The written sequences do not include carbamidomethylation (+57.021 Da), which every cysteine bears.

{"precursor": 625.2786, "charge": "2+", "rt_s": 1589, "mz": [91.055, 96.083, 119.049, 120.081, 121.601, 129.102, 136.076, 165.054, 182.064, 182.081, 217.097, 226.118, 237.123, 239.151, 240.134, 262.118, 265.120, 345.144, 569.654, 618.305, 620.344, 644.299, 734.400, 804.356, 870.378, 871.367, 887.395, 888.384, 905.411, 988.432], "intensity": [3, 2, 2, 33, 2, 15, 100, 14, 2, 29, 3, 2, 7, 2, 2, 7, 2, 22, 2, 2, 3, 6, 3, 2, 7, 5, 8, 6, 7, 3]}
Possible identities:
  FNKNNEGTYY - confident
Modifications: none; Monoisotopic mass: 1248.5411 Da; Mass error: +1.2 ppm; Intensity explained: 75%; Bond coverage: 5 of 9; Protein: Ceruloplasmin (CP, P00450); Position in protein: 482-491; Neutral mass: 1248.543 Da; Peptide ends: one end was not made by the enzyme; Order not shown by the fragments: F1-N2, K3-N5, E6-G7
Ions assigned:
| m/z | ion |
|---|---|
| 120.081 | F immonium |
| 136.076 | Y immonium |
| 182.081 | y1 |
| 237.123 | internal TY-CO |
| 262.118 | b2 |
| 265.120 | internal TY |
| 345.144 | y2 |
| 618.305 | b5 |
| 804.356 | b7 |
| 887.395 | b8-H2O |
| 888.384 | b8-NH3 |
| 905.411 | b8 |
| 988.432 | y8 |

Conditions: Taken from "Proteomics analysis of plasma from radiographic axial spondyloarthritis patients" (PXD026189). Sample organism: Homo sapiens. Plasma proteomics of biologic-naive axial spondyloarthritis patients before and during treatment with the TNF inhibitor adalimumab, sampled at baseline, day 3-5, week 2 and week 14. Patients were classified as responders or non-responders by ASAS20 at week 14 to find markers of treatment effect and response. Experimental condition: material: depleted plasma; time: baseline; treatment: none (pre-treatment); clinical group: axial spondyloarthritis, non-responder. The digest was prepared with trypsin. For these measurements the instrument was Q Exactive HF.